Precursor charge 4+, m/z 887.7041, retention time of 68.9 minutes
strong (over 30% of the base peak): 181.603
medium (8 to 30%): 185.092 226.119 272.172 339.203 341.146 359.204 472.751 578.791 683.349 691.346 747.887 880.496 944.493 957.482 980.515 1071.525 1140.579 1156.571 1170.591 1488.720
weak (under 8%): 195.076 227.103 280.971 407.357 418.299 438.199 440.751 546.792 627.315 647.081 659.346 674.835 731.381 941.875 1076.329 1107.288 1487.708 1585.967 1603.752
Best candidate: [TMTpro]-M[Oxidation]QHLNPDPQLIPDQITTDVNPEC[Carbamidomethyl]LVSPR 0.90
Intensity explained: 51% | Bonds covered: 12 of 27 | Protein match: Fermitin family homolog 2 (Fermt2, Q8CIB5) | Organism: Mus musculus | Precursor neutral mass: 3546.787 Da | Residues the ladder does not order: M1-N5, P6-D7, I11-I15, T16-D18, P21-E22, C23-V25, P27-R28
Assigned peaks: 272.172 [y2], 339.203 [int. PQL], 341.146 [int. DPQ], 359.204 [y3], 438.199 [int. PDPQ], 472.751 [b5^2], 578.791 [b7^2], 627.315 [b8^2], 691.346 [b9^2], 731.381 [y6], 747.887 [b10^2], 880.496 [b5-64], 944.493 [b5], 957.482 [y8], 1071.525 [y9], 1156.571 [b7], 1170.591 [y10], 1487.708 [y13], 1488.720 [y13 iso1]

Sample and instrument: The specimen is from Mus musculus. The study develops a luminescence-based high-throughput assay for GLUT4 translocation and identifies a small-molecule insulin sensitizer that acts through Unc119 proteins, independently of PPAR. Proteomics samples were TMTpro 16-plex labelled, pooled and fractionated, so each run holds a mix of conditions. Sample details: multiplex: pooled TMTpro-16plex channels of mixed experimental conditions. Enzyme used for proteolysis: trypsin. Fragmentation was carried out by HCD, with Orbitrap Eclipse as the instrument.